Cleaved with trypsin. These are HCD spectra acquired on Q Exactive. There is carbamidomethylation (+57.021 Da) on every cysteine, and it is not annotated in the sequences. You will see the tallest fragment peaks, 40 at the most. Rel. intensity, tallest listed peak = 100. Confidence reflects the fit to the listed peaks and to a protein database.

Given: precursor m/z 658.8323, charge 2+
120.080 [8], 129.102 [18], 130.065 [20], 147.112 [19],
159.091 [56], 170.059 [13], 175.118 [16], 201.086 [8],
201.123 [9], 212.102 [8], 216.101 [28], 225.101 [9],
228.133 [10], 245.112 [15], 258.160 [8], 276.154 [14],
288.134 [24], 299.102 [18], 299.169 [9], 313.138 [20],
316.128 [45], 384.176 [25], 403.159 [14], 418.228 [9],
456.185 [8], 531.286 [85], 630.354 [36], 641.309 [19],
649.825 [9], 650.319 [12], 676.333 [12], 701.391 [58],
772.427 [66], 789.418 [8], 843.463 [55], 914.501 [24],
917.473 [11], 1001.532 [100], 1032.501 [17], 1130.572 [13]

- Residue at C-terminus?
  Arginine, symbol R.

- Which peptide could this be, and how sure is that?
  WESAAAAVPTGTR 99%

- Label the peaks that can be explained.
  1001.532 y11+; 531.286 y5+; 772.427 y8+; 701.391 y7+; 159.091 imm. W; 843.463 y9+; 316.128 b2+; 630.354 y6+; 288.134 a2+; 914.501 y10+; 175.118 y1+; 403.159 b3+; 1130.572 y12+; 650.319 p-NH3++; 649.825 p-H2O++; 456.185 b4-H2O+

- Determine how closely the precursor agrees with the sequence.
  The calculated m/z comes out at 658.8333, for an error of -1.5 ppm.

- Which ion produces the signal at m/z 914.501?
  m/z: 914.501 | Ion: y10+ | Description: the last 10 residues (AAAAVPTGTR), charge 1+